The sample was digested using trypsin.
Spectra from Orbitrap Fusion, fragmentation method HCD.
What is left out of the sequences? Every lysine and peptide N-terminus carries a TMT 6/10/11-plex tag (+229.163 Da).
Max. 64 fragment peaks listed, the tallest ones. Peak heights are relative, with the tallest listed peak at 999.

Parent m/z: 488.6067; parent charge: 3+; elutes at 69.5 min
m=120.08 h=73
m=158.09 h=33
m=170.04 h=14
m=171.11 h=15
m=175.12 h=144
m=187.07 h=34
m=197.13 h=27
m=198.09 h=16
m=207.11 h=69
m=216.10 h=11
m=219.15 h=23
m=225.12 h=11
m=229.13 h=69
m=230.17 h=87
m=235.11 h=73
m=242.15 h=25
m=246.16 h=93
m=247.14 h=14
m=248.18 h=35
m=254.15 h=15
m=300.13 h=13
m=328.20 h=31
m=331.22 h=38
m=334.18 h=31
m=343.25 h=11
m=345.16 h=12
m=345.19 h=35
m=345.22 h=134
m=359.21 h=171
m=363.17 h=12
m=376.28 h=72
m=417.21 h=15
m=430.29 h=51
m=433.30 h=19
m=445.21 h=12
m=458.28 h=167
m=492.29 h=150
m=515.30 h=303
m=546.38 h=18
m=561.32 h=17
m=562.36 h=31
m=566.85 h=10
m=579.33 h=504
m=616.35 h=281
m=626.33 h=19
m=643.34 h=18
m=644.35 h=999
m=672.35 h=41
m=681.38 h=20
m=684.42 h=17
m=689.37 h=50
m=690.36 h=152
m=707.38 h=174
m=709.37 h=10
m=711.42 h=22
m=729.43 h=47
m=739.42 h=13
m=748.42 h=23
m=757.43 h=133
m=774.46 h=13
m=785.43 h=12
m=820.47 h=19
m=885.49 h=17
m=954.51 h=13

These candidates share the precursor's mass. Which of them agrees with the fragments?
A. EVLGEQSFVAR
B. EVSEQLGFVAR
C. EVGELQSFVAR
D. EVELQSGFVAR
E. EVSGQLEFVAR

C (EVGELQSFVAR).

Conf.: firm, 99%
Peaks accounted for:
imm F: 120.08
y1-NH3: 158.09
int VA: 171.11
y1: 175.12
int GE: 187.07
int QS-H2O: 198.09
int SF-CO: 207.11
int QS: 216.10
int FV-CO: 219.15
y2-NH3: 229.13
whole tag: 230.17
int SF: 235.11
int LQ: 242.15
y2: 246.16
int FV: 247.14
y3-NH3: 328.20
a1: 331.22
int SFV: 334.18
int QSF-H2O: 345.16
y6-H2O 2+: 345.19
y3: 345.22
b1: 359.21
int QSF: 363.17
a2: 430.29
b2: 458.28
y4: 492.29
b3: 515.30
y5-H2O: 561.32
y5: 579.33
a4: 616.35
b4-H2O: 626.33
b4: 644.35
y6-H2O: 689.37
y6-NH3: 690.36
y6: 707.38
a5: 729.43
b5-H2O: 739.42
b5: 757.43
y7: 820.47
b6: 885.49
b7-H2O: 954.51